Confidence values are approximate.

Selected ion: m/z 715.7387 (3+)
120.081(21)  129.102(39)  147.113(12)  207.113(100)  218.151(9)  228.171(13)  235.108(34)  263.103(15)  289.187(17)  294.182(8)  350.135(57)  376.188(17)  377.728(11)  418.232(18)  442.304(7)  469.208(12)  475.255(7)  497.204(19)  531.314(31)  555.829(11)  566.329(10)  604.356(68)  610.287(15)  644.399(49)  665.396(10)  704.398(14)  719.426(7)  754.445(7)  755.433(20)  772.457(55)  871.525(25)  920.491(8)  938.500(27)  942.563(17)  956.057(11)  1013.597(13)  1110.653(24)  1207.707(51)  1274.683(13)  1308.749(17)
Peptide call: SFDFIVKTPPAAVQLLEAAK (confidence 0.99)
Mods: none; Chemical formula: C101H161N23O28; Monoisotopic mass: 2144.1881 Da; Measured neutral mass: 2144.194 Da
Explained peaks:
120.081  immonium F
129.102  y1-H2O
147.113  y1
207.113  a2
218.151  y2
228.171  VK internal
235.108  b2
263.103  FD internal
289.187  y3
350.135  b3
376.188  DFI internal
377.728  y7-H2O++
418.232  y4
442.304  IVKT internal
469.208  a4
475.255  DFIV internal
497.204  b4
531.314  y5
555.829  y11++
604.356  y12++
610.287  b5
644.399  y6
754.445  y7-H2O
755.433  y7-NH3
772.457  y7
871.525  y8
920.491  b8-H2O
938.500  b8
942.563  y9
956.057  y18++
1013.597  y10
1110.653  y11
1207.707  y12
1274.683  b12
1308.749  y13

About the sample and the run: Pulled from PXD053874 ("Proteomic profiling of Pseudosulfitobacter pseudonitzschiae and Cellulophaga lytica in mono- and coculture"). Species listed for the study: Cellulophaga lytica and Pseudosulfitobacter pseudonitzschiae. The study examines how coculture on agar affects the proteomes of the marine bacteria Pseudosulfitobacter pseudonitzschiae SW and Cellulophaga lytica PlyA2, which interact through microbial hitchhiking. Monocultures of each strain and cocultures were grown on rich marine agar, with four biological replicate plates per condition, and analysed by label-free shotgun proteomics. The enzyme used for digestion was trypsin. Spectra were recorded on Orbitrap Exploris 480 using HCD fragmentation.